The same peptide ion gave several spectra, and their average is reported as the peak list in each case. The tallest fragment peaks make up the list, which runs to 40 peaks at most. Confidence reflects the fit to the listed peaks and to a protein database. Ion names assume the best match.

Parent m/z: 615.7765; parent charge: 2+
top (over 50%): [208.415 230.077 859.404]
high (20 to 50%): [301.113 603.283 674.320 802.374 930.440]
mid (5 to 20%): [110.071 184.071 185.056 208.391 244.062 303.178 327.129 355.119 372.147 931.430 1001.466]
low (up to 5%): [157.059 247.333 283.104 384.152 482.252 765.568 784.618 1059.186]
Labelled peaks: 230.077: b2, 283.104: b3-H2O, 301.113: b3, 303.178: y3, 355.119: b4-NH3, 372.147: b4, 603.283: y6, 674.320: y7, 802.374: y8, 859.404: y9, 930.440: y10, 931.430: y10 M+1, 1001.466: y11
Interpretation: DNAAGQAGNEAGR
Chance of being right: 99%
Lower-ranked matches: none close
PTMs: none
Elemental formula: C46H75N19O21
Share of listed intensity explained: 73%
Backbone bonds with an ion: 7 of 12
Protein: Suprabasin (SBSN, Q6UWP8)
Protein's organism: Homo sapiens
Residues whose order the peaks leave open: D1-N2, G8-E10, A11-R13

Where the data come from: Sample source (organism): Homo sapiens. Precursor fragmentation: HCD.